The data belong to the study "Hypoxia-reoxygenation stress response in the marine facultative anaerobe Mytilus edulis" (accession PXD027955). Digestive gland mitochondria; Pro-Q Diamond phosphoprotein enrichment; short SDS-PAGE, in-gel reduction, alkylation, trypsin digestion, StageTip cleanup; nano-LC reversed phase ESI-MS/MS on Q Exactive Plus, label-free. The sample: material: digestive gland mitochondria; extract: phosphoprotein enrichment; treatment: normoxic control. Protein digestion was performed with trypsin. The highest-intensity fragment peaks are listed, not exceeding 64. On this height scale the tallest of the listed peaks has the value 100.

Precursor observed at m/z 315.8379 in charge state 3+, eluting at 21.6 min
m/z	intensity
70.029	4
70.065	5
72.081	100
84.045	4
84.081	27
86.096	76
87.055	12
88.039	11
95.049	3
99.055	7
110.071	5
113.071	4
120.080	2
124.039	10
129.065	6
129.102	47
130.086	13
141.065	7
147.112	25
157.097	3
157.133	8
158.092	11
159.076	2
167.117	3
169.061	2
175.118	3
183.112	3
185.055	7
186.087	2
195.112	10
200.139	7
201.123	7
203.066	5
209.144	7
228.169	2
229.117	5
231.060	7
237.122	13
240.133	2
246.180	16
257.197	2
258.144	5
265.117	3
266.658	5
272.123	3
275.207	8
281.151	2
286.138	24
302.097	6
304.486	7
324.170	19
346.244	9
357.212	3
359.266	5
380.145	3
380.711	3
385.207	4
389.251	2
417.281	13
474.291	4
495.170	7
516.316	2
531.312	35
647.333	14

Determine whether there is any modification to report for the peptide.
None to report.

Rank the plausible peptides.
NALDDAAKK
Assignment confidence: 0.99

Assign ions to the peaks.
147.112 y1
275.207 y2
346.244 y3
417.281 y4
209.144 y4²⁺
266.658 y5²⁺
647.333 y6
324.170 y6²⁺
380.711 y7²⁺
186.087 b2
129.102 y1-H2O
130.086 y1-NH3
257.197 y2-H2O
258.144 y5-NH3²⁺
169.061 b2-NH3
87.055 a1
158.092 a2
302.097 int(DDA)
84.081 imm(K-NH3)
86.096 imm(L/I)
88.039 imm(D)